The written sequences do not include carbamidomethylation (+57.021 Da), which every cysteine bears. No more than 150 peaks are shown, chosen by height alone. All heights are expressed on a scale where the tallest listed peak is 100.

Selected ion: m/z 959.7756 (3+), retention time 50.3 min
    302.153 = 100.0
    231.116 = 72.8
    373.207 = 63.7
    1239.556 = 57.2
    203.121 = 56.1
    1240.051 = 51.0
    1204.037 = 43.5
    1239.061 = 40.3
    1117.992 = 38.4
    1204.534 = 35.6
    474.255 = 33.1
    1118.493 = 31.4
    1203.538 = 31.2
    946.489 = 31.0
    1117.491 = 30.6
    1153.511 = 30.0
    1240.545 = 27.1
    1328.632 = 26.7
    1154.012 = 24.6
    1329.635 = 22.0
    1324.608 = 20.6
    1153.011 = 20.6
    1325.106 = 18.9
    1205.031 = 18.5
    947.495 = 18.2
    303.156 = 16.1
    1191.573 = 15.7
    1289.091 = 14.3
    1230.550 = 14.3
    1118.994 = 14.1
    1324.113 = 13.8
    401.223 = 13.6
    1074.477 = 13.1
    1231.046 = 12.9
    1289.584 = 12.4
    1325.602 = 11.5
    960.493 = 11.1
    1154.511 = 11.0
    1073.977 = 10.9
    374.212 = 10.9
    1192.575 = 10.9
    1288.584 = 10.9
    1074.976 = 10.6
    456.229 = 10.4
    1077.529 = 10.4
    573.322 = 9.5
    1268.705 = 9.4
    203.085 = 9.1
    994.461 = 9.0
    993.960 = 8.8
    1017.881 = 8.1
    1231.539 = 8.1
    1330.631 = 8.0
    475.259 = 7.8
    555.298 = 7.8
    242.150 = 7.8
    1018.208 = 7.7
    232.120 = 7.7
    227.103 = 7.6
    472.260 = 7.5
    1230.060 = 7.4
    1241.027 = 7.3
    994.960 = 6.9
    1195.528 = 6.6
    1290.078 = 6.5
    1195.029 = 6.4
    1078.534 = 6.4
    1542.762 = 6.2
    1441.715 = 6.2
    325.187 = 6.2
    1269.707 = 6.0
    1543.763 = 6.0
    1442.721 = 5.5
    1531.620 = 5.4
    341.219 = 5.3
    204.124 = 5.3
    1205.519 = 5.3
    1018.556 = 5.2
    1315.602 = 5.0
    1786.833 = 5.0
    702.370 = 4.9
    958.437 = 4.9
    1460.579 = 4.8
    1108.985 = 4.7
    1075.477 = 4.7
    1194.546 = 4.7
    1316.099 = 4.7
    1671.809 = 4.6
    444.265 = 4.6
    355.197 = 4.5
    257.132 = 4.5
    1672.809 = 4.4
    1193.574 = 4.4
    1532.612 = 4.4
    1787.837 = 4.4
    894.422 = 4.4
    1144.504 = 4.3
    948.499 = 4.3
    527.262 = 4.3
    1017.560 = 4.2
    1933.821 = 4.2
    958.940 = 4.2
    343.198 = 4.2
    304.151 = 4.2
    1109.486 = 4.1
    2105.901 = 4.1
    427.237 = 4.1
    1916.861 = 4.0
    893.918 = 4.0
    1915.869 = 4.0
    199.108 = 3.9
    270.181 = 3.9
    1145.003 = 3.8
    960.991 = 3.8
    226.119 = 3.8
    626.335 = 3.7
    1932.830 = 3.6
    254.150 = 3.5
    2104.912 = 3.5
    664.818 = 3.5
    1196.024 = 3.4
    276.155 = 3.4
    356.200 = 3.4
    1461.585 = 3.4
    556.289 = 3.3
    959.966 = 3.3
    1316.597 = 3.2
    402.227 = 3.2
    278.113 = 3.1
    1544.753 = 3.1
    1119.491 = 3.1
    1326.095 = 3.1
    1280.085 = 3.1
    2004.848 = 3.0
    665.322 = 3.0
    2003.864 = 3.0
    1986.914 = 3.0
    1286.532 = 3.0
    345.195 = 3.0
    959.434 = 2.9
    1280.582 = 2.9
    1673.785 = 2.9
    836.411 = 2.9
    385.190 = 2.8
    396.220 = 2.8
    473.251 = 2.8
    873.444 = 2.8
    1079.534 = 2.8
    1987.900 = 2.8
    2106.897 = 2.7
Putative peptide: VMAVATASCAEDETIHNMPFEVTPEK
How sure: 99%
PTMs: only the fixed ones; Molecular formula: C122H193N31O43S3; Intensity explained: 86%; Species: Photorhabdus laumondii; Precursor neutral mass: 2876.305 Da; Stretches of unproven order: V1-M2, T6-A7, P19-F20, E25-K26
Ion assignments:
| m/z | ion |
|---|---|
| 302.153 | b3 |
| 231.116 | b2 |
| 373.207 | y3 |
| 1239.556 | y22 2+ iso1 |
| 203.121 | a2 |
| 1240.051 | y22 2+ iso2 |
| 1204.037 | y21 2+ iso1 |
| 1239.061 | y22 2+ |
| 1117.992 | y19 2+ iso1 |
| 1204.534 | y21 2+ iso2 |
| 474.255 | y4 |
| 1118.493 | y19 2+ iso2 |
| 1203.538 | y21 2+ |
| 946.489 | y8 |
| 1117.491 | y19 2+ |
| 1153.511 | b21 2+ iso1 |
| 1240.545 | y22 2+ iso3 |
| 1328.632 | y11 |
| 1154.012 | b21 2+ iso2 |
| 1329.635 | y11 iso1 |
| 1324.608 | y24 2+ iso1 |
| 1153.011 | b21 2+ |
| 1325.106 | y24 2+ iso2 |
| 1205.031 | y21 2+ iso3 |
| 947.495 | y8 iso1 |
| 303.156 | b3 iso1 |
| 1191.573 | y10 |
| 1289.091 | y23 2+ iso1 |
| 1230.550 | y22-NH3 2+ |
| 1118.994 | y19 2+ iso3 |
| 1324.113 | y24 2+ |
| 401.223 | b4 |
| 1074.477 | y18 2+ iso1 |
| 1231.046 | y22-NH3 2+ iso1 |
| 1289.584 | y23 2+ iso2 |
| 1325.602 | y24 2+ iso3 |
| 1154.511 | b21 2+ iso3 |
| 1073.977 | y18 2+ |
| 374.212 | y3 iso1 |
| 1192.575 | y10 iso1 |
| 1288.584 | y23 2+ |
| 1074.976 | y18 2+ iso2 |
| 1077.529 | y9 |
| 203.085 | internal MA |
| 994.461 | y17 2+ iso1 |
| 993.960 | y17 2+ |
| 1231.539 | y22-NH3 2+ iso2 |
| 1330.631 | y11 iso2 |
| 475.259 | y4 iso1 |
| 555.298 | b6-H2O |
| 242.150 | internal AVA |
| 232.120 | b2 iso1 |
| 227.103 | internal PE |
| 472.260 | b5 |
| 1230.060 | y22-H2O 2+ |
| 994.960 | y17 2+ iso2 |
| 1195.528 | y21-NH3 2+ iso1 |
| 1290.078 | y23 2+ iso3 |
| 1195.029 | y21-NH3 2+ |
| 1078.534 | y9 iso1 |
| 1542.762 | y13 |
| 1441.715 | y12 |
| 1543.763 | y13 iso1 |
| 1442.721 | y12 iso1 |
| 204.124 | a2 iso1 |
| 1315.602 | y24-NH3 2+ |
| 1786.833 | y15 |
| 702.370 | y6 |
| 1108.985 | y19-NH3 2+ |
| 1075.477 | y18 2+ iso3 |
| 1316.099 | y24-NH3 2+ iso1 |
| 1671.809 | y14 |
| 444.265 | a5 |
| 355.197 | y3-H2O |
| 1672.809 | y14 iso1 |
| 1193.574 | y10 iso2 |
| 1787.837 | y15 iso1 |
| 894.422 | y15 2+ iso1 |
| 948.499 | y8 iso2 |
| 343.198 | internal AVAT |
| 1109.486 | y19-NH3 2+ iso1 |
| 1916.861 | y16 iso1 |
| 893.918 | y15 2+ |
| 1915.869 | y16 |
| 199.108 | internal TP |
| 626.335 | b7-H2O |
| 664.818 | y11 2+ |
| 1196.024 | y21-NH3 2+ iso2 |
| 276.155 | y2 |
| 1316.597 | y24-NH3 2+ iso2 |
| 402.227 | b4 iso1 |
| 1544.753 | y13 iso2 |
| 1280.085 | y23-NH3 2+ |
| 665.322 | y11 2+ iso1 |
| 1986.914 | y17 |
| 1280.582 | y23-NH3 2+ iso1 |
| 1673.785 | y14 iso2 |
| 836.411 | y14 2+ |
| 1079.534 | y9 iso2 |
| 1987.900 | y17 iso1 |

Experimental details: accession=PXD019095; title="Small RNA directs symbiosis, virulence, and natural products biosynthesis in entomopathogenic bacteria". The sample was prepared from Photorhabdus laumondii. Digestion of the proteins employed trypsin. Data acquired on Q Exactive.